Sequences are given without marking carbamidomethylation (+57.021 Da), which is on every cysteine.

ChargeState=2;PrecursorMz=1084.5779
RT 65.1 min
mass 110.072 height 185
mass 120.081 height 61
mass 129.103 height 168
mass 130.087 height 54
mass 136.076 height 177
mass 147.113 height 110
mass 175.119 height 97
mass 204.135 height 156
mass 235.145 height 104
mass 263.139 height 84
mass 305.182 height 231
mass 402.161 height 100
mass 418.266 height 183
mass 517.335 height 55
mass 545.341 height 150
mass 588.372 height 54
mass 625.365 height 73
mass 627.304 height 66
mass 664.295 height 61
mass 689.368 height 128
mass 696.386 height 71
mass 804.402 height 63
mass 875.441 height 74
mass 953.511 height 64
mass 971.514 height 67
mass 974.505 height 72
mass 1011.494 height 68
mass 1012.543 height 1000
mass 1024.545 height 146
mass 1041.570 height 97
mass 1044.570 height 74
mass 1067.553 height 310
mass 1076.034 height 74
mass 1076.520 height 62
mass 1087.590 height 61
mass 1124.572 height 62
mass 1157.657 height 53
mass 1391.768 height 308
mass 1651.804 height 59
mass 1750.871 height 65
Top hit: YVSAQDLPHIENGGVAVLTGK
Estimated confidence: probable
Modified residues: none
Elemental formula: C96H154N26O31
Error: +6.4 ppm
Bond coverage: 11 of 20
Protein: Apoptosis-inducing factor 1, mitochondrial (AIFM1, O95831)
Residues: 211-231
Protein's organism: Homo sapiens
Observed mass: 2167.141 Da
Residues the ladder does not order: Y1-V2, S3-D6, P8-H9, E11-V15
Peaks accounted for:
mass 110.072 height 185 assignment imm H
mass 120.081 height 61 assignment ?
mass 129.103 height 168 assignment y1-H2O
mass 130.087 height 54 assignment y1-NH3
mass 136.076 height 177 assignment imm Y
mass 147.113 height 110 assignment y1
mass 175.119 height 97 assignment ?
mass 204.135 height 156 assignment y2
mass 235.145 height 104 assignment a2
mass 263.139 height 84 assignment b2
mass 305.182 height 231 assignment y3
mass 402.161 height 100 assignment internal SAQD
mass 418.266 height 183 assignment y4
mass 517.335 height 55 assignment y5
mass 545.341 height 150 assignment ?
mass 588.372 height 54 assignment y6
mass 625.365 height 73 assignment ?
mass 627.304 height 66 assignment ?
mass 664.295 height 61 assignment b6
mass 689.368 height 128 assignment ?
mass 696.386 height 71 assignment y14++
mass 804.402 height 63 assignment ?
mass 875.441 height 74 assignment ?
mass 953.511 height 64 assignment y19++
mass 971.514 height 67 assignment ?
mass 974.505 height 72 assignment ?
mass 1011.494 height 68 assignment b9
mass 1012.543 height 1000 assignment ?
mass 1024.545 height 146 assignment ?
mass 1041.570 height 97 assignment ?
mass 1044.570 height 74 assignment y11
mass 1067.553 height 310 assignment ?
mass 1076.034 height 74 assignment ?
mass 1076.520 height 62 assignment ?
mass 1087.590 height 61 assignment ?
mass 1124.572 height 62 assignment b10
mass 1157.657 height 53 assignment y12
mass 1391.768 height 308 assignment y14
mass 1651.804 height 59 assignment b16
mass 1750.871 height 65 assignment b17

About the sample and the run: This sample is of Homo sapiens origin. Experimental condition: material: liver tissue; method: LC-MS/MS, Q Exactive HF. Note that fragmentation was by HCD.